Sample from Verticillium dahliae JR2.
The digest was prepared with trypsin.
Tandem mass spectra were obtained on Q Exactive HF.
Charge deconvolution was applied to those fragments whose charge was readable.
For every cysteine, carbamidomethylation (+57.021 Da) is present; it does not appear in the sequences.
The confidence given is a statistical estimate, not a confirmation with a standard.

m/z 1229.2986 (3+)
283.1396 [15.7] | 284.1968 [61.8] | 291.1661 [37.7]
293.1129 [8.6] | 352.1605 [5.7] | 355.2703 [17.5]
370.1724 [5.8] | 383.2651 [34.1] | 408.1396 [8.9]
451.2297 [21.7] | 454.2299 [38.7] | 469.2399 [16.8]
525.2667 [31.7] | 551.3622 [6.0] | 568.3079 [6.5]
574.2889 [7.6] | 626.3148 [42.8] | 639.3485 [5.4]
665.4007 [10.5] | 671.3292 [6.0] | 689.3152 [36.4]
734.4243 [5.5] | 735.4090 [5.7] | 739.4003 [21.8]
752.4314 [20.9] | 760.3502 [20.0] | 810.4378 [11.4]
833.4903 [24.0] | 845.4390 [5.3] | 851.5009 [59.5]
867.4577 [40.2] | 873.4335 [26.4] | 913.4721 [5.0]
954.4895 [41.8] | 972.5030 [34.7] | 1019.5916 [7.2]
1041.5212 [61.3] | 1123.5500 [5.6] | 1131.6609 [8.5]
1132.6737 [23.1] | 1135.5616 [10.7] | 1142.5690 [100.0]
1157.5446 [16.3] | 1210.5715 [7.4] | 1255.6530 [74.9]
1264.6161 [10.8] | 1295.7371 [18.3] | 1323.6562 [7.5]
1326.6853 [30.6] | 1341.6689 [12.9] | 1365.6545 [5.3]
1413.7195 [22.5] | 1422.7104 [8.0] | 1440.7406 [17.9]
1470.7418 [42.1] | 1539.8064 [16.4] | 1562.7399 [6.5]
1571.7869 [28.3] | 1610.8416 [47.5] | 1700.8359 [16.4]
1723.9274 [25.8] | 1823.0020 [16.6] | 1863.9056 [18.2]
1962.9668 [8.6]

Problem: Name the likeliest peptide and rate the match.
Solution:
- VAIVPNASVPALYEDALVYETGSAITSSGALTAYSGK - 0.99

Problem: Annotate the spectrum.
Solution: y3 291.1661, y4 454.2299, y5 525.2667, y6 626.3148, y7 739.4003, y8 810.4378, y9 867.4577, y10 954.4895, y11 1041.5212, y12 1142.5690, y13 1255.6530, y14 1326.6853, y15 1413.7195, y16 1470.7418, y17 1571.7869, y18 1700.8359, y19 1863.9056, y20 1962.9668, b3 284.1968, b4 383.2651, b7 665.4007, b8 752.4314, b9 851.5009, b11 1019.5916, b12 1132.6737, b13 1295.7371, b15 1539.8064, b16 1610.8416, b17 1723.9274, b18 1823.0020, y10-NH3++ 469.2399, b8-H2O 734.4243, b8-NH3 735.4090, b9-H2O 833.4903, a4 355.2703, int. PNA 283.1396, int. YE 293.1129, int. PNAS 370.1724, int. YED 408.1396, int. PALYE 574.2889, int. PALYED 689.3152

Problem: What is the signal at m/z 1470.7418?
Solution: What appears at m/z 1470.7418 is y16, namely the last 16 residues (GSAITSSGALTAYSGK), charge 1+.